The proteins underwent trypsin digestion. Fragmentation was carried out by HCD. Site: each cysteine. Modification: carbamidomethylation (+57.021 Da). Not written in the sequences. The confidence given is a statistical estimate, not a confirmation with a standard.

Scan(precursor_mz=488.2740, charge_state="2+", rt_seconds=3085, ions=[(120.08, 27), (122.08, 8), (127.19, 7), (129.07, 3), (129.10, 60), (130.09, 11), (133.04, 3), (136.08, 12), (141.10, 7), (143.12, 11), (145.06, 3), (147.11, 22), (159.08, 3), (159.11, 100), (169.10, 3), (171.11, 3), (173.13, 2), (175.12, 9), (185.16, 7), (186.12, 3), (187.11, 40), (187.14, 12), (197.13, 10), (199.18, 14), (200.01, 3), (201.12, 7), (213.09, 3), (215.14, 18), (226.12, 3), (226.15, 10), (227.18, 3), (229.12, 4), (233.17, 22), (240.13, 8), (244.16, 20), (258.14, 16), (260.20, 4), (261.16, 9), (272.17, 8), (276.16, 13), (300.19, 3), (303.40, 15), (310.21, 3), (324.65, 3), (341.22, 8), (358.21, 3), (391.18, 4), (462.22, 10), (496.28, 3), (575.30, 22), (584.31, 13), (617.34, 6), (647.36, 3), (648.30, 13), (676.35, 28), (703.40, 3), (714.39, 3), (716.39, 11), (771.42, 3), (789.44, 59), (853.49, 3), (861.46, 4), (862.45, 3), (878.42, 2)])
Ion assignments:
* 147.11 = y1
* 276.16 = y2
* 391.18 = y3
* 462.22 = y4
* 575.30 = y5
* 676.35 = y6
* 789.44 = y7
* 187.11 = b2
* 300.19 = b3
* 129.10 = y1-H2O
* 130.09 = y1-NH3
* 258.14 = y2-H2O
* 771.42 = y7-H2O
* 169.10 = b2-H2O
* 159.11 = a2
* 187.14 = internal-LT-CO
* 197.13 = internal-LT-H2O
* 215.14 = internal-LT
Best hit: SVLTLADEK 0.99
Mods: none
Theoretical neutral mass: 974.5284 Da